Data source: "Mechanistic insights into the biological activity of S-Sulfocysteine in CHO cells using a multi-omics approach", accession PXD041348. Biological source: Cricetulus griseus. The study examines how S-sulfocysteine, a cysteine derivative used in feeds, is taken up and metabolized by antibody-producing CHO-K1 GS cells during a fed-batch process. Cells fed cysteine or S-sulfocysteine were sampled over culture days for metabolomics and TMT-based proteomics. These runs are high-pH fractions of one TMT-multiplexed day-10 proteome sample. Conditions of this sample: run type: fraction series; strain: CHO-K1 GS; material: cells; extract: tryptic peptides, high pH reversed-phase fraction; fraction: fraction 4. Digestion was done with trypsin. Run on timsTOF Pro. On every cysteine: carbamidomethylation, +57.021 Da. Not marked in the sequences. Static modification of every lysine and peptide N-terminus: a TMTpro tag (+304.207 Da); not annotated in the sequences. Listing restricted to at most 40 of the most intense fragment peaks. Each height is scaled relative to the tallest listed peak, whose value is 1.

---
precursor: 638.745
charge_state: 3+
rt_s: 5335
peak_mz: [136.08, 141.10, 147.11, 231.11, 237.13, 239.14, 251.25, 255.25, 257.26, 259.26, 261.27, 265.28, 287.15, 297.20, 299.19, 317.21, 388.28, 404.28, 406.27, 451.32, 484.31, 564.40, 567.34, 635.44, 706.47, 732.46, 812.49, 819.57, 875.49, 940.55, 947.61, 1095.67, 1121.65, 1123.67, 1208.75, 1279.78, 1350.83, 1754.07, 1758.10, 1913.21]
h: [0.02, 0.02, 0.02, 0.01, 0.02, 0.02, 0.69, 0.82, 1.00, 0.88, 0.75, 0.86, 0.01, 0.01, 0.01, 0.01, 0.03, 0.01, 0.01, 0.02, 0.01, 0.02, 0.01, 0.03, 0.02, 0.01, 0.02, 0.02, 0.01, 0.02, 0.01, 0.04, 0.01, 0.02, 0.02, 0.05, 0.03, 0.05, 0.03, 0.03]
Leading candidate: TKEQLAALK (90%)
Modified residues: only the fixed ones
Elemental formula: C68[13C]21H155N15[15N]6O23
Intensity explained: 5%
Cleavages seen: 7 of 8
Precursor neutral mass: 1913.213 Da
Order not shown by the fragments: K2-E3
Fragment annotation:
406.27	b1
451.32	y1
484.31	b3(2+)
564.40	y2
635.44	y3
706.47	y4
732.46	b8(2+)
819.57	y5
947.61	y6
1095.67	b4
1208.75	b5
1279.78	b6
1350.83	b7